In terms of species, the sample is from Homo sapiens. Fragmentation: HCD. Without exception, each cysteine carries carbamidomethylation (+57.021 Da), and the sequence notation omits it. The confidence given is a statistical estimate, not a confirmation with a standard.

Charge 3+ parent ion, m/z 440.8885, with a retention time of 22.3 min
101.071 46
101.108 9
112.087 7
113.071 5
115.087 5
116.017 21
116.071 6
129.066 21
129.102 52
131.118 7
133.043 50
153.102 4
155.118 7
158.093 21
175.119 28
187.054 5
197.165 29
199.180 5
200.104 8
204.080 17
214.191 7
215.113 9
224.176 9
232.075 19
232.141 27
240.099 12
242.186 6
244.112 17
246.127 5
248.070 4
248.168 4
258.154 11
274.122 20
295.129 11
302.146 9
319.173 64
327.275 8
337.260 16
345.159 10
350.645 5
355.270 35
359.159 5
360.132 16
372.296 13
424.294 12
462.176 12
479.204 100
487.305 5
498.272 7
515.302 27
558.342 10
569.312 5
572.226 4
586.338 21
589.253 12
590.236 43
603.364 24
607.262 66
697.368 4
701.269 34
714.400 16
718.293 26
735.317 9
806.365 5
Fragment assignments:
- y1 +R, 175.119
- y2 +G, 232.141
- y3 +S, 319.173
- y4 +C, 479.204
- y5 +Q, 607.262
- y6 +Q, 735.317
- y7 +A, 806.365
- b2 +KI, 242.186
- b3 +I, 355.270
- b4 +C, 515.302
- b4^2, 258.154
- b5 +A, 586.338
- b6 +Q, 714.400
- y1-NH3, 158.093
- y2-NH3, 215.113
- y3-NH3, 302.146
- y4-NH3, 462.176
- y5-H2O, 589.253
- y5-NH3, 590.236
- y5-H2O^2, 295.129
- y6-NH3, 718.293
- y6-H2O^2, 359.159
- b2-H2O, 224.176
- b3-H2O, 337.260
- b4-NH3, 498.272
- b5-NH3, 569.312
- b6-NH3, 697.368
- a1, 101.108
- a2, 214.191
- a3, 327.275
- a4, 487.305
- a5, 558.342
- internal AQ, 200.104
- internal CA-CO, 204.080
- internal CA, 232.075
- internal IC-CO, 246.127
- internal CS, 248.070
- internal IC, 274.122
- internal ICA, 345.159
- internal CAQ, 360.132
- immonium Q, 101.071
- immonium R-NH3, 112.087
- immonium C(cam), 133.043
Top hit: KIICAQQCSGR, very high
Modifications: only the fixed ones | Theoretical neutral mass: 1319.6438 Da | Intensity explained: 74% | Protein match: Epidermal growth factor receptor (EGFR, P00533)